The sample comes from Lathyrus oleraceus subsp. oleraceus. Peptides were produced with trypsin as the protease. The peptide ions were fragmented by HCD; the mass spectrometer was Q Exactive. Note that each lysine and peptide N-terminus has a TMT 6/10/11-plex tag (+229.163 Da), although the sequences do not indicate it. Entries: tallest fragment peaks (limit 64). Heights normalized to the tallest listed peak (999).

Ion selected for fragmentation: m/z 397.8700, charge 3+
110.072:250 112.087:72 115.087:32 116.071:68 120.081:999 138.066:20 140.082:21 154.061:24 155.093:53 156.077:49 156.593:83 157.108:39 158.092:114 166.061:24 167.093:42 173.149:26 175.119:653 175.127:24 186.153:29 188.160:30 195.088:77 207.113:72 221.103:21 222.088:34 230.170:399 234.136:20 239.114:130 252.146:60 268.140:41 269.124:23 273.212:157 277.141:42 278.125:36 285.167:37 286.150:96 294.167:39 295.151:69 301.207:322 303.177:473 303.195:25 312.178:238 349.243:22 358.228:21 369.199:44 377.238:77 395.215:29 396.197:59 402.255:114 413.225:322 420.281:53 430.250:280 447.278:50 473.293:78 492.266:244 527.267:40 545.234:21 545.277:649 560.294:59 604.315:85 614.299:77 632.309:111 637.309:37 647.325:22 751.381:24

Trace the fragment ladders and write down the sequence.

Converting the precursor at m/z 397.8700 (3+) to neutral mass gives 1190.588 Da.

In the y series, reading runs from the C-terminus and begins at water plus a proton (19.018):
y1 175.119: +156.101 = R
y2 312.178: +137.059 = H
y3 413.225: +101.047 = T
y4 560.294: +147.069 = F
y5 647.325: +87.031 = S
Last y ion to MH+: 544.27 = maybe E + W, after taking off the terminal +229.16; order not shown

b fragments, read from the N-terminus, starting with one proton (1.007):
b1 301.207: +300.200 = A with the terminal +229.16
b2 430.250: +129.043 = E
b3 545.277: +115.027 = D
b4 632.309: +87.032 = S

The matched peptide reads AEDSFTHR and has a calculated mass of 1190.588 Da.

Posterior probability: 99%
Ions assigned: [(120.081, "Imm-F"), (175.119, "y1+"), (545.277, "b3+"), (230.170, "tag ion"), (413.225, "y3+"), (301.207, "b1+"), (430.250, "b2+"), (110.072, "Imm-H"), (312.178, "y2+"), (273.212, "a1+"), (239.114, "internal TH"), (158.092, "y1-NH3+"), (402.255, "a2+"), (632.309, "b4+"), (604.315, "a4+"), (156.593, "y2++"), (614.299, "b4-H2O+"), (112.087, "Imm-R-NH3"), (295.151, "y2-NH3+"), (560.294, "y4+"), (396.197, "y3-NH3+"), (527.267, "b3-H2O+"), (157.108, "y1-H2O+"), (294.167, "y2-H2O+"), (395.215, "y3-H2O+"), (647.325, "y5+"), (221.103, "internal TH-H2O")]